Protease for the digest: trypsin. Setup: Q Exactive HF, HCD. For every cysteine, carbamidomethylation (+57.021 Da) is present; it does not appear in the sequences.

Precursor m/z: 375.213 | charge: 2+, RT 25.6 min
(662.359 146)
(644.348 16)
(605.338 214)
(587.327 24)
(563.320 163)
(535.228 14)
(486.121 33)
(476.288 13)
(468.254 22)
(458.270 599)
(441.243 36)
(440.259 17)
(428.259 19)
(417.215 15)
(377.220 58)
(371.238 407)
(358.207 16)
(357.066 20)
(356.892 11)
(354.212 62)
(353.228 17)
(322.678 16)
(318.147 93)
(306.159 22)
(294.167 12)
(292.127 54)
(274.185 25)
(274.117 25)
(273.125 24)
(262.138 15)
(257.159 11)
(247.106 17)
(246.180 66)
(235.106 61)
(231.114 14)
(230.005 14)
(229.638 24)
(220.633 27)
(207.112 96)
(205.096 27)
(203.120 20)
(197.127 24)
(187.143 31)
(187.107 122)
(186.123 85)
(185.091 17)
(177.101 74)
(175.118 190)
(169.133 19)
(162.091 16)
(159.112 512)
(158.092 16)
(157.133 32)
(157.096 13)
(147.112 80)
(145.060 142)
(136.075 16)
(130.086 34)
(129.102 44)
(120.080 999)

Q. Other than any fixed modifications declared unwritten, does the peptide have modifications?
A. No, nothing to report.

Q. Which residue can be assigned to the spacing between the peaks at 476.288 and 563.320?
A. That is a gap of 87.032, so it matches serine (S) (residue mass 87.032).

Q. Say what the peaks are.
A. 147.112 is y1+, 246.180 is y2+, 377.220 is y3+, 476.288 is y4+, 563.320 is y5+, 187.107 is b2+, 129.102 is y1-H2O+, 130.086 is y1-NH3+, 159.112 is a2+, 318.147 is SVM internal, 417.215 is VSVM internal

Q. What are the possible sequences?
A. SVSVMVK - 99%

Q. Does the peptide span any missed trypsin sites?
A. Missed cleavages: none.

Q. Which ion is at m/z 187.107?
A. You are looking at b2+ at m/z 187.107, which corresponds to the first 2 residues (SV), charge 1+.

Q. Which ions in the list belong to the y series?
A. y1, y2, y3, y4 and y5.